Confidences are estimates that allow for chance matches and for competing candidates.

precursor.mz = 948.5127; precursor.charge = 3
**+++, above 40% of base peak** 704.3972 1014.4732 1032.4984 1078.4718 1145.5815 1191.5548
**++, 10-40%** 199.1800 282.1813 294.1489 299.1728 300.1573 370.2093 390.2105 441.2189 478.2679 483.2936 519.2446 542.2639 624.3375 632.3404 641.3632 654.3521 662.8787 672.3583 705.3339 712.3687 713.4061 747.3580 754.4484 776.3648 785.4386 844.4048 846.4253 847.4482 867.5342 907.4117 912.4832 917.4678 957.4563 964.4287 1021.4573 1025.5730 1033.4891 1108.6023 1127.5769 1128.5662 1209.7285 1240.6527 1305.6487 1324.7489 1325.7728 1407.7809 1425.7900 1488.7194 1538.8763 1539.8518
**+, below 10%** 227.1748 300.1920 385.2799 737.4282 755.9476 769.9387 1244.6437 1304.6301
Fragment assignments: 294.1489 -> y2; 441.2189 -> y3; 542.2639 -> y4; 705.3339 -> y5; 776.3648 -> y6; 907.4117 -> y7; 964.4287 -> y8; 1021.4573 -> y9; 1078.4718 -> y10; 1191.5548 -> y11; 1304.6301 -> y12; 300.1920 -> b3; 641.3632 -> b6; 754.4484 -> b7; 867.5342 -> b8; 1209.7285 -> b11; 1324.7489 -> b12; 662.8787 -> b12 2+; 1425.7900 -> b13; 713.4061 -> b13 2+; 1538.8763 -> b14; 769.9387 -> b14 2+; 478.2679 -> y4-CH4SO; 712.3687 -> y6-CH4SO; 957.4563 -> y9-CH4SO; 1014.4732 -> y10-CH4SO; 282.1813 -> b3-H2O; 624.3375 -> b6-NH3; 737.4282 -> b7-NH3; 1407.7809 -> b13-H2O; 704.3972 -> b13-H2O 2+; 1025.5730 -> b20-NH3 2+; 199.1800 -> LL-CO internal; 227.1748 -> LL internal
Proposed peptide: ISVINNLLDKVDTLIIGGGMAYTFM(+15.99)K isolated at M+1 [almost certain, 99%]
Calculated monoisotopic mass: 2841.5020 Da | Bonds covered: 18 of 25 | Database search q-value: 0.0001 | Organism: Anaerostipes caccae | Observed mass: 2842.516 Da (M+1 peak)

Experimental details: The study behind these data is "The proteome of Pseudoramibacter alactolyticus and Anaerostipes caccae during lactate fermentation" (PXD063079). Organisms in this study: Anaerostipes caccae and Pseudoramibacter alactolyticus. Enzyme: trypsin. The instrument in this experiment was Q Exactive; ions were fragmented by HCD.